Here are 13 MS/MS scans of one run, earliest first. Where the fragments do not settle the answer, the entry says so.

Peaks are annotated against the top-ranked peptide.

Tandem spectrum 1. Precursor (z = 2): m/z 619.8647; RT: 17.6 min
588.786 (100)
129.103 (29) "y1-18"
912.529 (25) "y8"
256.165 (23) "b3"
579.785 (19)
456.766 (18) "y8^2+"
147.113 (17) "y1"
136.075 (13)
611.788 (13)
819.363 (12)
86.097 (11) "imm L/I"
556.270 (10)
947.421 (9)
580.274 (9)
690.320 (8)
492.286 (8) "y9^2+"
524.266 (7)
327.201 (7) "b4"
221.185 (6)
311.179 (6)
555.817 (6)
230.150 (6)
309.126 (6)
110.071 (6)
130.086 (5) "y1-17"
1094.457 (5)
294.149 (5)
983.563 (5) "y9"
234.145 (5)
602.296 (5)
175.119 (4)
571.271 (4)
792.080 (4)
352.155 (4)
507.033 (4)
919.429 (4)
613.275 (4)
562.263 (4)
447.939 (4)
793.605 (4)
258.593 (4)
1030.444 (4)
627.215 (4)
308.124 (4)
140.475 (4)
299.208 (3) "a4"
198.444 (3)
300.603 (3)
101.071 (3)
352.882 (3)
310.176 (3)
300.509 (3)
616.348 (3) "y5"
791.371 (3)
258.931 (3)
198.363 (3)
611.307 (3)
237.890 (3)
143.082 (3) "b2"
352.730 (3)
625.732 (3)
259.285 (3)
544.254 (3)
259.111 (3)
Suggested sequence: AALAPAKESPRK (90%)
Molecular formula: C54H95N17O16
Bonds covered: 5 of 11
Likely also present: EREFQEQM[Oxidation]K, charge 2, m/z 620.78; its peaks: y2 294.15, b4 562.26, b5 690.32, b6 819.36, b7 947.42, b8 1094.46

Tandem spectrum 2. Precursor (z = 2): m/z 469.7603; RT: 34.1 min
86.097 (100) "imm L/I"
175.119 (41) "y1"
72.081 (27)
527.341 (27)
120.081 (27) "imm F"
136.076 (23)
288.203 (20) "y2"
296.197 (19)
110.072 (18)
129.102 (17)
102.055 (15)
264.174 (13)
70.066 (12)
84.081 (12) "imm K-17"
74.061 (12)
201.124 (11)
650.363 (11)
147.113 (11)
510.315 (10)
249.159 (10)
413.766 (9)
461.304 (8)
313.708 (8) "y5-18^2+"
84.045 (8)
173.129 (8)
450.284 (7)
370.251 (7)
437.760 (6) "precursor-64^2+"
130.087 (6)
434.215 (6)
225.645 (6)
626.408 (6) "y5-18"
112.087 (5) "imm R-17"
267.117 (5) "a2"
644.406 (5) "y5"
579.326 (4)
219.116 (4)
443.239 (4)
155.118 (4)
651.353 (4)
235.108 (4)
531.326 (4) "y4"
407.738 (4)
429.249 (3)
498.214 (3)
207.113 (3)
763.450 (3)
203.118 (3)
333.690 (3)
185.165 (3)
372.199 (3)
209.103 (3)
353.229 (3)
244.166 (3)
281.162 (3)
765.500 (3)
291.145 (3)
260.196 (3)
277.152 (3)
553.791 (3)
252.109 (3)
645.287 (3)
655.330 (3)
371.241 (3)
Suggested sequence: M[Oxidation]FLKDLR (95%)
Molecular formula: C42H71N11O11S
Bonds covered: 4 of 6
Likely also present: M[Oxidation]VNHFIAEFKR, charge 3, m/z 469.91; its peaks: y3 450.28, b4 498.21, y4 579.33, y5 650.36, y6 763.45

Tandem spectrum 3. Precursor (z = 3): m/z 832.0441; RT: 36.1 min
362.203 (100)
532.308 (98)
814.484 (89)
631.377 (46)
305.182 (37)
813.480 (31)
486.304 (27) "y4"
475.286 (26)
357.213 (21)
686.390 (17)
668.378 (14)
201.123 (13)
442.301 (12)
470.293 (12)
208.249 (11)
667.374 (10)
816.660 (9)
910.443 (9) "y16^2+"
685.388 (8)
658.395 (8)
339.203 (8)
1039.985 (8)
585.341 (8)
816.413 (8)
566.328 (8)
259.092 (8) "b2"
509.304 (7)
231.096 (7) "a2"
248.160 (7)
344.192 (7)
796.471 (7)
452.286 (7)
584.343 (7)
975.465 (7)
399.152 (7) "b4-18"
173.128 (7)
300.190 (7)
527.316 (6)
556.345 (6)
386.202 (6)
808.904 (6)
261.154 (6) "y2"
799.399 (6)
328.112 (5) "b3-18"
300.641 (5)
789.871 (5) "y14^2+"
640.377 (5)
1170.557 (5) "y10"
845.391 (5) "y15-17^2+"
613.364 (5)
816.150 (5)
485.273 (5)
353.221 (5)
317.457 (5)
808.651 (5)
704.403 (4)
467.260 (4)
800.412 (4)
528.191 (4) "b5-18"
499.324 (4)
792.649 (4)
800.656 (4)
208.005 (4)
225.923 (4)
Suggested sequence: EESAEELQAAEHPDEVEDPKNK (90%)
Molecular formula: C103H160N28O44
Bonds covered: 6 of 21

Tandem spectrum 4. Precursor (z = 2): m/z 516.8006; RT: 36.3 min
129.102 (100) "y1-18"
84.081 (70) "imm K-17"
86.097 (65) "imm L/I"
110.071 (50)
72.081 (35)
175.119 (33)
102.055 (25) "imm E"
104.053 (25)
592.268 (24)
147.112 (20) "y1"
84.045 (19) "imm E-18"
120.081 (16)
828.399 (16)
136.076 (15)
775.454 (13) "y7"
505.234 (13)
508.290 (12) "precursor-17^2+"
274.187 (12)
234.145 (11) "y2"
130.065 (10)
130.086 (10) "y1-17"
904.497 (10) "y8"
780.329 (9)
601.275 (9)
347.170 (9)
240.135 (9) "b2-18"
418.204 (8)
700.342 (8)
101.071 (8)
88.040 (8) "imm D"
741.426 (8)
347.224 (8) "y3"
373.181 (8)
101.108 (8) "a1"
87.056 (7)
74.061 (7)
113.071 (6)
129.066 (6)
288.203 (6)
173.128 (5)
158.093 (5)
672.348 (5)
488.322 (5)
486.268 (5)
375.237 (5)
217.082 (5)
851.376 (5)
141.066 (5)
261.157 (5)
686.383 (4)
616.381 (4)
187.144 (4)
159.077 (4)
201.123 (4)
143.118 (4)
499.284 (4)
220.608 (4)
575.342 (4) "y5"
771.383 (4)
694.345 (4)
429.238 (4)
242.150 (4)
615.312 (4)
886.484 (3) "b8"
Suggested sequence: KESILDLSK (99%)
Molecular formula: C45H81N11O16
Bonds covered: 6 of 8

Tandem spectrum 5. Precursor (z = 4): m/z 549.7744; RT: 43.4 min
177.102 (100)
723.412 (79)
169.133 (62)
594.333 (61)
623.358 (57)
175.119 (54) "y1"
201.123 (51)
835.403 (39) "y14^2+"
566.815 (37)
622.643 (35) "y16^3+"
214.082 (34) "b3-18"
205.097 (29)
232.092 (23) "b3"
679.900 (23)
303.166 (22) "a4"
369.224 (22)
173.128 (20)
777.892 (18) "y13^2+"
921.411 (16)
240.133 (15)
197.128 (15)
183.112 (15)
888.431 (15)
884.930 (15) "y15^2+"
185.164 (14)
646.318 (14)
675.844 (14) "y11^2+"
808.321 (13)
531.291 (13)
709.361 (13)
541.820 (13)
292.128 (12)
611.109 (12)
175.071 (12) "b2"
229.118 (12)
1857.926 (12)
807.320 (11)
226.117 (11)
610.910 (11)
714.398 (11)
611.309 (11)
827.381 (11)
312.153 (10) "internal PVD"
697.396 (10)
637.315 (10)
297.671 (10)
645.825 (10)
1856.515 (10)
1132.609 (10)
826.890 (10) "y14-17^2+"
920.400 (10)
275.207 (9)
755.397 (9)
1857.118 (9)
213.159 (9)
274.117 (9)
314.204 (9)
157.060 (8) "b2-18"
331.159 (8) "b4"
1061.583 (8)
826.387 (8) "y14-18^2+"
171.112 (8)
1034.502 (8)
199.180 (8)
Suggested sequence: SSGVPVDGFYTEEVRQGGRR (90%)
Molecular formula: C93H146N30O32
Bonds covered: 8 of 19

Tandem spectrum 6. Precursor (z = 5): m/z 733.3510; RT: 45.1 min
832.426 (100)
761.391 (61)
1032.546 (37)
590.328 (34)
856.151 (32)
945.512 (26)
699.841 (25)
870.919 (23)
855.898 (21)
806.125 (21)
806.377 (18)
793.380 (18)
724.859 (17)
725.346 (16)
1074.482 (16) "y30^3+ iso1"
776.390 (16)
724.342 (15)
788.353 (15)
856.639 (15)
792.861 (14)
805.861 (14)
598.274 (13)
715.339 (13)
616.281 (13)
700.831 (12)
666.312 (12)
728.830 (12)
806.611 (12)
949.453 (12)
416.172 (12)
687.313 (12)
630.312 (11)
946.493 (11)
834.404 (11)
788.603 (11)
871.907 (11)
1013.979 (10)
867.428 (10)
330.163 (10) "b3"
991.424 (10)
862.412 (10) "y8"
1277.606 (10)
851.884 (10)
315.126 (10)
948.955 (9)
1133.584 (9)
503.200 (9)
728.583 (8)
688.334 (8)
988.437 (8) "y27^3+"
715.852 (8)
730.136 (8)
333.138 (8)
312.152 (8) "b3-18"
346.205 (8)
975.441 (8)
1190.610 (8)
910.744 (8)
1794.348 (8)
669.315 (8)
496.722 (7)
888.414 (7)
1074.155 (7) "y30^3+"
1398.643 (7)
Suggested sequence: LESIASVFKDHAEEGTSEDGTKPDEKSSDQGLQK (60%)

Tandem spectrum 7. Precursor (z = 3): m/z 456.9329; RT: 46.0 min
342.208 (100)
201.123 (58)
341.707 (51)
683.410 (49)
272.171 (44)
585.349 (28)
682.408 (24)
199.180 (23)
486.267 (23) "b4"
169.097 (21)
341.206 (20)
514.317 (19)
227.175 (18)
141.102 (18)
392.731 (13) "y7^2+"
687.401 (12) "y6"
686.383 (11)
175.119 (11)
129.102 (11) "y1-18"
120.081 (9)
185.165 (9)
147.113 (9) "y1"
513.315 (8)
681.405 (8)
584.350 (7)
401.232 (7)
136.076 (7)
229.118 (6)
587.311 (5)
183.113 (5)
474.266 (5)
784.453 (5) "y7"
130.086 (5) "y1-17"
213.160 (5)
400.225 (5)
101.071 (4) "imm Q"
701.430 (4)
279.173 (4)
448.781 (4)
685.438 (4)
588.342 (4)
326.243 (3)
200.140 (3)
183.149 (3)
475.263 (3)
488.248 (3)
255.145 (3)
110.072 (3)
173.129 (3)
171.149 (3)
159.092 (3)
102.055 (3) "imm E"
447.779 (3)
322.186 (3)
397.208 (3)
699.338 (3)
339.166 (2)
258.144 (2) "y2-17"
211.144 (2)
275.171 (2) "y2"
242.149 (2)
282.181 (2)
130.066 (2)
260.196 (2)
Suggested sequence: LRTDVPGELLQK (90%)
Molecular formula: C60H105N17O19
Bonds covered: 5 of 11
Likely also present: LLVVTDPR, charge 2, m/z 456.78; its peaks: y1 175.12, b2 227.18, y2 272.17, b3 326.24, y4 488.25, y5 587.31, y6 686.38

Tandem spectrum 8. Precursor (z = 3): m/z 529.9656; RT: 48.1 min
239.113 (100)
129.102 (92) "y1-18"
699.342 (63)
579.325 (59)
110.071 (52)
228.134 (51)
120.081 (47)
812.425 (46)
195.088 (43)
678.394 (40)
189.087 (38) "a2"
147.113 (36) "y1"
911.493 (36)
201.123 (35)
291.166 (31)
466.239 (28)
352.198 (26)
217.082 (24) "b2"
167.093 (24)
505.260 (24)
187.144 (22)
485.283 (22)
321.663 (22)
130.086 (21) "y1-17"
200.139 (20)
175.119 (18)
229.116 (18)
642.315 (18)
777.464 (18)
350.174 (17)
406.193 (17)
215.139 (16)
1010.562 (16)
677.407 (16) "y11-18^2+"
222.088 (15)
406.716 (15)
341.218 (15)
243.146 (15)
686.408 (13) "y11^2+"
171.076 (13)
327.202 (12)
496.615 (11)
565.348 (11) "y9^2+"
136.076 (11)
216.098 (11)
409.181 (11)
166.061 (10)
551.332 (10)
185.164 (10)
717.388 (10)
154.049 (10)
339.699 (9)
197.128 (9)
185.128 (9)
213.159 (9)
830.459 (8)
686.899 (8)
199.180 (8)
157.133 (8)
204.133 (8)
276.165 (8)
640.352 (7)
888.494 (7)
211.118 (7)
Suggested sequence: SEEIKIELEKLEK (90%)
Molecular formula: C70H122N16O25
Bonds covered: 3 of 12

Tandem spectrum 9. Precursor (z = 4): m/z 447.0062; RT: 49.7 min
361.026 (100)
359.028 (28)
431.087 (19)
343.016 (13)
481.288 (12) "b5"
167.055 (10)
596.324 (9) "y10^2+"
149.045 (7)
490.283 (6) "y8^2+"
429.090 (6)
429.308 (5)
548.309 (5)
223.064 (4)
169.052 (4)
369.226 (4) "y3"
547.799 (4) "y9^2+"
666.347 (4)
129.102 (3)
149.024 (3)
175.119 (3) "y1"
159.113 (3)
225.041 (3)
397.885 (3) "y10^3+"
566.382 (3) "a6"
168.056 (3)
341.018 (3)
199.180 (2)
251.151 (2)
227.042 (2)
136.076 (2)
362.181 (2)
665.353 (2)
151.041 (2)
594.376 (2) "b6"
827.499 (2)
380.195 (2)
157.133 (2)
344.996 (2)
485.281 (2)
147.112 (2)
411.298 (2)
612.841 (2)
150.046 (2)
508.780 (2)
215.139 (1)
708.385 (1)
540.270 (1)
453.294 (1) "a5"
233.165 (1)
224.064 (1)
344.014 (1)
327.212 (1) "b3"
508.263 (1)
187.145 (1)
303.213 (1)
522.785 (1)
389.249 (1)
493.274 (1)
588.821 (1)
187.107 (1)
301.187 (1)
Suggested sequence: RGIPGLPDGRFHLPPR (90%)
Molecular formula: C81H129N27O19
Bonds covered: 7 of 15
Likely also present: HLEINPDHPIVETLR, charge 4, m/z 446.49; its peaks: b2 251.15, b3 380.20, y3 389.25, b4 493.27, y7 827.50

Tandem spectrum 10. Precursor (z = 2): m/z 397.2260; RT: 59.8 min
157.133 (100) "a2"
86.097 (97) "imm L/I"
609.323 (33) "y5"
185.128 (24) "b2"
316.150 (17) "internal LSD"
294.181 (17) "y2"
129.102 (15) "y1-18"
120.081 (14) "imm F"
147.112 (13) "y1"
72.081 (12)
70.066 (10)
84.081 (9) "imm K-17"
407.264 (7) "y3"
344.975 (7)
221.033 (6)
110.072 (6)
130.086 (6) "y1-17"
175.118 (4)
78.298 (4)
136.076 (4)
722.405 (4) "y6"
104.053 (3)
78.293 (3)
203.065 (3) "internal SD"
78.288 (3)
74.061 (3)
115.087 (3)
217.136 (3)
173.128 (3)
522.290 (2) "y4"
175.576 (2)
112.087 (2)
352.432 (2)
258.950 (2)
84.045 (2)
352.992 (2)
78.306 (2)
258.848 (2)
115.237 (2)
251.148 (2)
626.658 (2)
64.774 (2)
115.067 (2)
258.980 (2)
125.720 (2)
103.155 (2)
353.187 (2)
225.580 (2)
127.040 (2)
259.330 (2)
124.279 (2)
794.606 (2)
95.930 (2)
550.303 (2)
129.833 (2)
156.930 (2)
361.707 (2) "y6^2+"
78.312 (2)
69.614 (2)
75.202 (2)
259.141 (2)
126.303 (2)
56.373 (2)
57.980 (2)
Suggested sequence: ALSDLFK (99%)
Molecular formula: C37H60N8O11
Bonds covered: 6 of 6

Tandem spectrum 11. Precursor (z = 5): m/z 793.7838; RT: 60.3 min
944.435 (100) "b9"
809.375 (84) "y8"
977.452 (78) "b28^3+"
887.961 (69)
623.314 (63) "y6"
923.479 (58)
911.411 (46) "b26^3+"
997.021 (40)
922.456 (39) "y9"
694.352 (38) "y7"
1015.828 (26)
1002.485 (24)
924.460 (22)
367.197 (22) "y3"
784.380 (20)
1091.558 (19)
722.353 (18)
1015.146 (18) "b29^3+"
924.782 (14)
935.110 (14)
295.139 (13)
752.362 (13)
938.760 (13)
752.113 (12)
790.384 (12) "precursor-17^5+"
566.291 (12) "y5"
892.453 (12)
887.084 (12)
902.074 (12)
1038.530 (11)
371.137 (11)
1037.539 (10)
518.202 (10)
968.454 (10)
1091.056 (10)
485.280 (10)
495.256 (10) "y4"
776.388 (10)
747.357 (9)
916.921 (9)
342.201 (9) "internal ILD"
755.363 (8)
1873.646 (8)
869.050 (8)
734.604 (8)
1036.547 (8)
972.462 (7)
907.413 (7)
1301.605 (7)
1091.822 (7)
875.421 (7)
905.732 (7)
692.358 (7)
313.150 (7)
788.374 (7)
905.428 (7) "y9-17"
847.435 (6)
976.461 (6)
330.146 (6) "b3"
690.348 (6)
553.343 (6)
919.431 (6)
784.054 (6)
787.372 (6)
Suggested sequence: [Acetyl]-ALCNGDSKLENAGGDLKDGHHHYEGAVVILDAGAQYGK (90%)
Molecular formula: C170H262N50O58S
Bonds covered: 11 of 37

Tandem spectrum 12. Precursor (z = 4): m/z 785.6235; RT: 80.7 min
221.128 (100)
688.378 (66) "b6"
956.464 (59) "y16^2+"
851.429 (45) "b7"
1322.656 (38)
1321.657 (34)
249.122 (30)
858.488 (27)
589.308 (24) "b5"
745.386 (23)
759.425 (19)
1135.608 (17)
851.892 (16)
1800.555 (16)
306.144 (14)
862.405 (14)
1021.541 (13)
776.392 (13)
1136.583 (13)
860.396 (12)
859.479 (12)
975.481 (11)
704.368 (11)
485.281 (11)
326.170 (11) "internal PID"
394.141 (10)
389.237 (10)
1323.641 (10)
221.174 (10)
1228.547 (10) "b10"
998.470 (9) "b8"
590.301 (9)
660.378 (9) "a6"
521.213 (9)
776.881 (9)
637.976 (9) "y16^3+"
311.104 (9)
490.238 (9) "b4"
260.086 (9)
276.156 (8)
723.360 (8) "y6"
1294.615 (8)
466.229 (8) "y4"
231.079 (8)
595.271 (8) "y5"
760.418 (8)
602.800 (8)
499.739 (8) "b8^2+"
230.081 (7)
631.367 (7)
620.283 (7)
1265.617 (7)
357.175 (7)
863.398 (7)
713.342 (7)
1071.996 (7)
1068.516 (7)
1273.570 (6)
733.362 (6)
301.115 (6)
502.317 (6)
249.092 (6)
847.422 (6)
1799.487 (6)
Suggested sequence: RGFEVVYM[Oxidation]TEPIDEYCVQQLKEFDGK (90%)
Molecular formula: C140H211N33O45S2
Bonds covered: 9 of 25
Likely also present: TFGENYVQELLEK, charge 2, m/z 785.39; its peaks: b2 249.12, y2 276.16, b3 306.14, y3 389.24, y5 631.37, y6 759.43, y7 858.49, y11 1321.66

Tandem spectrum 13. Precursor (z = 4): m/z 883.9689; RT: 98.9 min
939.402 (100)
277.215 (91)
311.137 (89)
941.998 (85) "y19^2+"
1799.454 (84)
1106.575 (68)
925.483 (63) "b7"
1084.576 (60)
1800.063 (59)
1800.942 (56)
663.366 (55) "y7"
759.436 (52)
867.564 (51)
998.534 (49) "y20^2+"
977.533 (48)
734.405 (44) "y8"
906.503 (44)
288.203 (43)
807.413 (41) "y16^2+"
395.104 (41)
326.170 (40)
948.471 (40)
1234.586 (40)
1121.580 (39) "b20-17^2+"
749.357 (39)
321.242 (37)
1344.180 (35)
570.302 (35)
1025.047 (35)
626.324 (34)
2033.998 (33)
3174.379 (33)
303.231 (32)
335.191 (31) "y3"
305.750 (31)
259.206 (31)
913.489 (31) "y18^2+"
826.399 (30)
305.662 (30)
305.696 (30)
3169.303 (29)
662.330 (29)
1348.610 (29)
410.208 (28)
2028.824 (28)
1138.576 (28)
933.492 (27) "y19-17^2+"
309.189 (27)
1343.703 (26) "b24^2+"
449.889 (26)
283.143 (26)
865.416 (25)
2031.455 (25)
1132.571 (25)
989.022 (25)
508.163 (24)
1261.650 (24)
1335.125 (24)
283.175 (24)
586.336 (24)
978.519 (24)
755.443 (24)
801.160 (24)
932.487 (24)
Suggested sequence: KFLYEPFPVESSLLGVLSDHLNAEIAGGTITSK (90%)
Molecular formula: C162H254N38O50
Bonds covered: 9 of 32

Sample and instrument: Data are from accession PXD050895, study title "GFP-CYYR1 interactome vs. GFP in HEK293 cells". Species of origin: Homo sapiens. The study asks which proteins interact with the previously uncharacterised protein CYYR1. HEK293 cells were transfected with GFP-CYYR1 or GFP alone, and lysates were purified on GFP-Trap resin and compared by label-free quantitative proteomics, with five biological replicates per condition. Experimental condition: strain: HEK293; material: cell lysate; extract: GFP-Trap affinity pull-down. Proteins were digested with trypsin. The spectra come from Q Exactive HF-X, and fragmentation was by HCD.